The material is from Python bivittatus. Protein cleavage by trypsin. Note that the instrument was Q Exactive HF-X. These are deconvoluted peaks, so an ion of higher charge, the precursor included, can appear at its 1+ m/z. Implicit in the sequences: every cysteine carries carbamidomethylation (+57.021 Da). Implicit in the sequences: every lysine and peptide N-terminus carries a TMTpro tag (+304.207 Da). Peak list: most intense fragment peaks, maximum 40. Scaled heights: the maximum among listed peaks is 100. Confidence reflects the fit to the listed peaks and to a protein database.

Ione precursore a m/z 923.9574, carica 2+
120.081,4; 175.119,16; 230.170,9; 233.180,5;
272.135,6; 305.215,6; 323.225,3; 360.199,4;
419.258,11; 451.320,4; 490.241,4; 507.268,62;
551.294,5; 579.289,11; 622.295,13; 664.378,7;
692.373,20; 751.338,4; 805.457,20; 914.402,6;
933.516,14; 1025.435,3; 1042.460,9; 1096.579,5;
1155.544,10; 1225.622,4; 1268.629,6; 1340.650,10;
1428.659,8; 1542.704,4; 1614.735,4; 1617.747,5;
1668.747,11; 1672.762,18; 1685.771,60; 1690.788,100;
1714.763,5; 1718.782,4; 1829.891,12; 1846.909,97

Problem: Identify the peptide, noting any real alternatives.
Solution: NCLIQYEDFANR - 99%

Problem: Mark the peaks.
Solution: 120.081 [Imm-F], 175.119 [y1], 272.135 [y2-NH3], 305.215 [whole tag], 360.199 [y3], 419.258 [b1], 490.241 [y4-NH3], 507.268 [y4], 551.294 [a2], 579.289 [b2], 622.295 [y5], 664.378 [a3], 692.373 [b3], 751.338 [y6], 805.457 [b4], 914.402 [y7], 933.516 [b5], 1025.435 [y8-NH3], 1042.460 [y8], 1096.579 [b6], 1155.544 [y9], 1225.622 [b7], 1268.629 [y10], 1340.650 [b8], 1428.659 [y11], 1846.909 [parent]

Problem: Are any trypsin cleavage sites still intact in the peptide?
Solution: It has none.

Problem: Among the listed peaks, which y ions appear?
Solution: y1, y3, y4, y5, y6, y7, y8, y9, y10 and y11.

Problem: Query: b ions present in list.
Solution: b1, b2, b3, b4, b5, b6, b7 and b8.